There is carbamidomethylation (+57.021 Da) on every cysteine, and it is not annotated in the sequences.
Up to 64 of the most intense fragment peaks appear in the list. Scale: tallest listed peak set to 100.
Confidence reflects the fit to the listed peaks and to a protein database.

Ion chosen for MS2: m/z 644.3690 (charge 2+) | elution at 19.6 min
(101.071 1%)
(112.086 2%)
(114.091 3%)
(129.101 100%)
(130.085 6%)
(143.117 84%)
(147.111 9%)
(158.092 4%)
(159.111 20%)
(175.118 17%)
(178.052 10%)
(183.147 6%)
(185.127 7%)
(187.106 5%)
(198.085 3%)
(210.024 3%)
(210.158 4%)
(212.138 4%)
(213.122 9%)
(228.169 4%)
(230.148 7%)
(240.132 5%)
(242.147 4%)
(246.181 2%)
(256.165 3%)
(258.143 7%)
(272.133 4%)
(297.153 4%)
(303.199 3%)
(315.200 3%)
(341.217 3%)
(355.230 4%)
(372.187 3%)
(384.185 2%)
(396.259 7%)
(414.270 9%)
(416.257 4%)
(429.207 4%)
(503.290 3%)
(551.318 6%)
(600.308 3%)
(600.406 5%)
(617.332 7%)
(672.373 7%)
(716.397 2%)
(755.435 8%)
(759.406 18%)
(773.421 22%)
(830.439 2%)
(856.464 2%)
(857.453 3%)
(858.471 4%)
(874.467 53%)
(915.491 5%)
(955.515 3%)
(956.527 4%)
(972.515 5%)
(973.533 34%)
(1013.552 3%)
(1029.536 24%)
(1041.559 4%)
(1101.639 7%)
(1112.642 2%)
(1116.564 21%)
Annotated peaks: [(175.118, "y1 +R"), (503.290, "y4 +TIN"), (617.332, "y5 +N"), (716.397, "y6 +V"), (773.421, "y7 +G"), (874.467, "y8 +T"), (973.533, "y9 +V"), (1101.639, "y10 +K"), (551.318, "y10^2+"), (187.106, "b2 +SV"), (315.200, "b3 +K"), (414.270, "b4 +V"), (158.092, "y1-17"), (272.133, "y2-17"), (600.308, "y5-17"), (856.464, "y8-18"), (396.259, "b4-18"), (159.111, "a2"), (240.132, "int VTG-18"), (258.143, "int VTG"), (372.187, "int TGVN"), (112.086, "immonium R-17")]
Best hit: SVKVTGVNTINR 0.99
Monoisotopic mass: 1286.7306 Da
Cleavages seen: 8 of 11
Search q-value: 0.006
Protein match: Large ribosomal subunit protein uL23 (rplW, Q9L0D8)
Protein's organism: Streptomyces coelicolor
Neutral mass: 1286.723 Da
Cleavage: one end was not made by the enzyme
Order not fixed by the main ion series: S1-V2, T9-N11

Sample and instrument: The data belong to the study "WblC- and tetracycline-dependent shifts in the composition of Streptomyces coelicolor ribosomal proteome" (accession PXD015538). This one is from Streptomyces coelicolor A3(2). Conditions of this sample: strain: A3(2); material: 70S ribosome fraction; genotype: wblC deletion mutant; treatment: tetracycline; dose: 0.25 µg/ml; time: 2 h. The protein sample was treated with trypsin for digestion. MS instrument: Q Exactive | fragmentation: HCD.